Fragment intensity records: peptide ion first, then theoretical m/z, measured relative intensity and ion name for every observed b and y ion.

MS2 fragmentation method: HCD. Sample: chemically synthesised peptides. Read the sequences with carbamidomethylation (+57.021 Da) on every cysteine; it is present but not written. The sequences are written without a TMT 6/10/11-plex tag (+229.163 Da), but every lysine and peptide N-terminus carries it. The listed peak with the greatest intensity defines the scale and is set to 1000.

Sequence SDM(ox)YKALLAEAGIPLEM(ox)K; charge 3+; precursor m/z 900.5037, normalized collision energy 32
(317.202,44) [b1],
(376.276,132) [y1],
(383.223,22) [y4^2],
(431.749,539) [y5^2],
(488.291,33) [y6^2],
(523.311,99) [y2],
(550.297,55) [b5^2],
(579.265,11) [b3],
(585.815,99) [b6^2],
(642.357,275) [b7^2],
(652.354,121) [y3],
(698.899,330) [b8^2],
(734.418,242) [b9^2],
(765.438,55) [y4],
(798.939,385) [b10^2],
(834.458,341) [b11^2],
(862.491,989) [y5],
(862.968,1000) [b12^2],
(919.510,703) [b13^2],
(975.575,33) [y6],
(1024.579,22) [b15^2],
(1032.596,132) [y7],
(1089.100,22) [b16^2],
(1099.586,22) [b5],
(1103.633,99) [y8],
(1134.641,22) [y16^2],
(1170.623,11) [b6],
(1232.676,66) [y9],
(1283.707,22) [b7],
(1303.713,66) [y10],
(1396.791,22) [b8],
(1416.797,33) [y11],
(1467.828,11) [b9],
(1596.871,11) [b10],
(1724.929,33) [b12],
(1838.013,44) [b13]

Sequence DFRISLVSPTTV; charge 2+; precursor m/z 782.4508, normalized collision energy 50
(118.086,149) [y1],
(219.134,330) [y2],
(320.182,32) [y3],
(345.197,1000) [b1],
(481.287,160) [b6^2],
(492.266,330) [b2],
(530.821,53) [b7^2],
(574.337,43) [b8^2],
(603.335,319) [y6],
(648.367,192) [b3],
(716.419,287) [y7],
(761.451,64) [b4],
(803.451,138) [y8],
(848.483,128) [b5],
(961.567,74) [b6]

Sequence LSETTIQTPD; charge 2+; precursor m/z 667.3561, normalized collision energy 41
(134.045,30) [y1],
(231.098,1000) [y2],
(332.145,100) [y3],
(343.254,210) [b1],
(430.286,130) [b2],
(559.329,350) [b3],
(660.377,470) [b4],
(761.424,920) [b5],
(874.508,230) [b6],
(1002.567,150) [b7]

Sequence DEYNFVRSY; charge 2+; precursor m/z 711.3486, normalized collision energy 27
(182.081,80) [y1],
(269.113,210) [y2],
(345.197,450) [b1],
(425.214,110) [y3],
(474.240,650) [b2],
(474.732,60) [y7^2],
(524.283,60) [y4],
(577.296,1000) [b7^2],
(620.812,300) [b8^2],
(637.303,260) [b3],
(671.351,170) [y5],
(751.346,880) [b4],
(785.394,150) [y6],
(898.414,780) [b5],
(948.457,420) [y7],
(997.483,400) [b6],
(1077.500,540) [y8]

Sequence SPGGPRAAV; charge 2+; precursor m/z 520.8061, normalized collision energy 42
(118.086,50) [y1],
(189.123,60) [y2],
(317.202,330) [b1],
(362.709,20) [y8^2],
(391.230,190) [b6^2],
(426.748,30) [b7^2],
(462.267,40) [b8^2],
(471.276,1000) [b3],
(513.314,30) [y5],
(528.298,400) [b4],
(570.336,20) [y6],
(625.351,100) [b5],
(627.357,70) [y7],
(724.410,350) [y8]

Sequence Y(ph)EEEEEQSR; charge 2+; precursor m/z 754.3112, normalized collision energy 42
(175.119,1000) [y1],
(262.151,250) [y2],
(390.210,380) [y3],
(473.200,390) [b1],
(519.252,350) [y4],
(602.242,260) [b2],
(648.295,270) [y5],
(731.285,420) [b3],
(777.337,180) [y6],
(860.328,330) [b4],
(906.380,120) [y7],
(989.370,320) [b5],
(1118.413,150) [b6]